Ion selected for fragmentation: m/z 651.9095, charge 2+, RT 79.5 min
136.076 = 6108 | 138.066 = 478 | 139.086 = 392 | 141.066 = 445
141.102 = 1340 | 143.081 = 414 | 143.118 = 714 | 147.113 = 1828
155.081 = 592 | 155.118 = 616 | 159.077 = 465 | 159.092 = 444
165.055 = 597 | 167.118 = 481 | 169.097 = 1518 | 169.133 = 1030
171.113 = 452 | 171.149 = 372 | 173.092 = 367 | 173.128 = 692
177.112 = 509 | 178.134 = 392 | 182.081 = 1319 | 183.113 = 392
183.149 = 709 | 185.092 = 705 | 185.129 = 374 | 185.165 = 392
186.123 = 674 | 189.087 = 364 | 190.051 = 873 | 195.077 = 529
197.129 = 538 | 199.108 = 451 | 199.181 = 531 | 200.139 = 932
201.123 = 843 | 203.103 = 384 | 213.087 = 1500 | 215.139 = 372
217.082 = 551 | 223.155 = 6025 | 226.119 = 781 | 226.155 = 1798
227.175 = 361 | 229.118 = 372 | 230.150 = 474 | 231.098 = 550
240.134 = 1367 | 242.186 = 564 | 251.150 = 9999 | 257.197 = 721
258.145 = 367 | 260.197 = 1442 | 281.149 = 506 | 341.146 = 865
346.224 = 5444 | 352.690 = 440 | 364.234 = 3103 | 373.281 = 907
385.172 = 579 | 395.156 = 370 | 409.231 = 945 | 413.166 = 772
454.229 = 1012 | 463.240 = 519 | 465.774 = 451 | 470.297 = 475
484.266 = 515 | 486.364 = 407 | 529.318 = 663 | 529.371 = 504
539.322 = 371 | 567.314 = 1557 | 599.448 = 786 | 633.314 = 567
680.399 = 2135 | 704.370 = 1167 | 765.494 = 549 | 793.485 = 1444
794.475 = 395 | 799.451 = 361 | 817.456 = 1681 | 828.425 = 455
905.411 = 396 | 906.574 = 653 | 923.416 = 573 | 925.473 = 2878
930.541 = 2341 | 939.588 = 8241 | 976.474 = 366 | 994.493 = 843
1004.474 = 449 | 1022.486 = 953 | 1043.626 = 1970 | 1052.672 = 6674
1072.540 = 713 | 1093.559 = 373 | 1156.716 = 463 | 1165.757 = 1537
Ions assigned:
- 251.150: b(2)
- 939.588: y(8)
- 1052.672: y(9)
- 223.155: a(2)
- 346.224: b(3)-H2O
- 364.234: b(3)
- 930.541: b(8)
- 680.399: int. PQDLLL
- 1043.626: b(9)
- 147.113: y(1)
- 817.456: b(7)
- 567.314: int. PQDLL
- 1165.757: y(10)
- 260.197: y(2)
- 704.370: b(6)
- 454.229: int. LPQD
- 409.231: b(7)^2
- 373.281: y(3)
- 341.146: int. PQD
- 201.123: int. DL-CO
- 599.448: y(5)
- 226.119: int. PQ
- 242.186: y(2)-H2O
- 199.181: int. LL-CO
- 470.297: y(8)^2
- 1156.716: b(10)
- 465.774: b(8)^2
- 352.690: b(6)^2
- 486.364: y(4)
- 229.118: int. DL
- 227.175: int. LL
- 799.451: b(7)-H2O
Likeliest peptide: HLLPQDLLLLK (almost certain)
Formula: C62H107N15O15 | Explained intensity: 56% | Cleavages seen: 8 of 10 | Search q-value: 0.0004 | Source protein: Glycerol-3-phosphate acyltransferase 2, mitochondrial (GPAT2, Q6NUI2) | Residues: 596-606 | Species: Homo sapiens | Precursor neutral mass: 1301.804 Da | Order taken from the database: P4-D6

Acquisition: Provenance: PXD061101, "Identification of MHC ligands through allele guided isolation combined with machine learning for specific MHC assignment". Species of origin: Homo sapiens. Sample details: strain: LP-1; material: cell line MHC class I immunopeptides; extract: sequential acetonitrile elution (mix). No protease was used to prepare these peptides. The instrument was Q Exactive, and the fragmentation method was HCD.